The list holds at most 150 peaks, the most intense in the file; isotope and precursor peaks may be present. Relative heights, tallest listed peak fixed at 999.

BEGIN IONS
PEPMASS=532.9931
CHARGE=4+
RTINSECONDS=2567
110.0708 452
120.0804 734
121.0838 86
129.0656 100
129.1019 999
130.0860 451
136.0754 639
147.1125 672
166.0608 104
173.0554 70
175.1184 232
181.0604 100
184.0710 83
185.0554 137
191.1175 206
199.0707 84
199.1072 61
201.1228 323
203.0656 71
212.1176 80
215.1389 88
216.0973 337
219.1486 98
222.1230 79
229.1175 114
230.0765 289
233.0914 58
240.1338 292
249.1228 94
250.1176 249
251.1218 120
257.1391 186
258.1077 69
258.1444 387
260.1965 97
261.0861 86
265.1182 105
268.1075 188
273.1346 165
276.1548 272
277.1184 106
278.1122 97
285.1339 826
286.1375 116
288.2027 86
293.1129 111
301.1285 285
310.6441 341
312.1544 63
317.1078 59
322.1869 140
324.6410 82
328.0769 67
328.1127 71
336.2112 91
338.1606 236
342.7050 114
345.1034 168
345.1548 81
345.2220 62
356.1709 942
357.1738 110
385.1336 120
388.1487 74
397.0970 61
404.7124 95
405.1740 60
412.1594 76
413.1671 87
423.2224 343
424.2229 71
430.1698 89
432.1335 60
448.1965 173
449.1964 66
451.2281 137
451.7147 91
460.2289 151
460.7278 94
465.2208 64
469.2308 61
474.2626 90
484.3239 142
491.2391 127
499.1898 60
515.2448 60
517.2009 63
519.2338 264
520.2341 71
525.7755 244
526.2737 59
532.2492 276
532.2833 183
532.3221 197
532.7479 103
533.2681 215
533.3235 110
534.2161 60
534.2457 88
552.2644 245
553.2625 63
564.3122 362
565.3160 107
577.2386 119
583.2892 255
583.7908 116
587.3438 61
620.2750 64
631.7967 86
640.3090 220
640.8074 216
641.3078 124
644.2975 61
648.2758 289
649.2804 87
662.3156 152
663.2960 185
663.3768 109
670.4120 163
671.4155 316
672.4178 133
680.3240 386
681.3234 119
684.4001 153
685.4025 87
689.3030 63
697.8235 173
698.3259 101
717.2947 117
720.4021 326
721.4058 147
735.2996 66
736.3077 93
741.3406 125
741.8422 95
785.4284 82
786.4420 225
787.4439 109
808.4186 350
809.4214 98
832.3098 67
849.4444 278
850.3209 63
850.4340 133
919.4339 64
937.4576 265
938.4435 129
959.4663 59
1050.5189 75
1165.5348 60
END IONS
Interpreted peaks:
y1	147.1125
y2	276.1548
y3	423.2224
y3++	212.1176
y4	552.2644
y5	680.3240
y6	808.4186
y6++	404.7124
y7	937.4576
y7++	469.2308
y8++	525.7755
y9++	583.2892
y10++	640.3090
y11++	697.8235
y12++	741.3406
b3	356.1709
b4	519.2338
b5	648.2758
b5++	324.6410
y1-H2O	129.1019
y1-NH3	130.0860
y2-H2O	258.1444
y5-H2O	662.3156
y5-NH3	663.2960
y7-H2O++	460.2289
y10-NH3++	631.7967
b3-H2O	338.1606
b6-H2O	717.2947
a2	191.1175
a4	491.2391
SN[Deamidated]-H2O internal	185.0554
DL-CO internal	201.1228
SN[Deamidated] internal	203.0656
DL internal	229.1175
N[Deamidated]N internal	230.0765
EF-CO internal	249.1228
FH-CO internal	257.1391
QE internal	258.1077
YE-CO internal	265.1182
HY-CO internal	273.1346
EF internal	277.1184
FH internal	285.1339
YE internal	293.1129
HY internal	301.1285
SN[Deamidated]N internal	317.1078
N[Deamidated]ND internal	345.1034
QEF internal	405.1740
HYE-H2O internal	412.1594
HYE internal	430.1698
SN[Deamidated]ND internal	432.1335
FHY internal	448.1965
EKQE internal	515.2448
HYES internal	517.2009
KQEF internal	533.2681
QEFE internal	534.2161
FHYE internal	577.2386
imm. H	110.0708
imm. F	120.0804
imm. Y	136.0754
imm. F M+1	121.0838
FH internal M+1	286.1375
b3 M+1	357.1738
y3 M+1	424.2229
FHY internal M+1	449.1964
y7-H2O++ M+1	460.7278
b4 M+1	520.2341
y8++ M+1	526.2737
y4 M+1	553.2625
y9++ M+1	583.7908
y10++ M+1	640.8074
y10++ M+2	641.3078
b5 M+1	649.2804
y5 M+1	681.3234
y11++ M+1	698.3259
y12++ M+1	741.8422
y6 M+1	809.4214
Peptide candidates:
1. AFHYESN[Deamidated]NDLEKQEFEK [very likely]
2. AFHYESNN[Deamidated]DLEKQEFEK [long shot]
Mods: deamidation on N7
Calculated monoisotopic mass: 2127.9385 Da
Precursor error: +2.2 ppm
Intensity explained: 63%
Bond coverage: 14 of 16
From protein: Rho GTPase-activating protein 45 (ARHGAP45, Q92619)
Observed mass: 2127.943 Da

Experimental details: Species: Homo sapiens. Experimental condition: clinical group: histologically normal; time: adult; material: CD8+ T cells; extract: basic reversed-phase peptide fractionation; method: basic reversed-phase fractionation, LTQ Orbitrap Elite; fraction: 22. Protein cleavage by trypsin. Note that fragmentation was by HCD.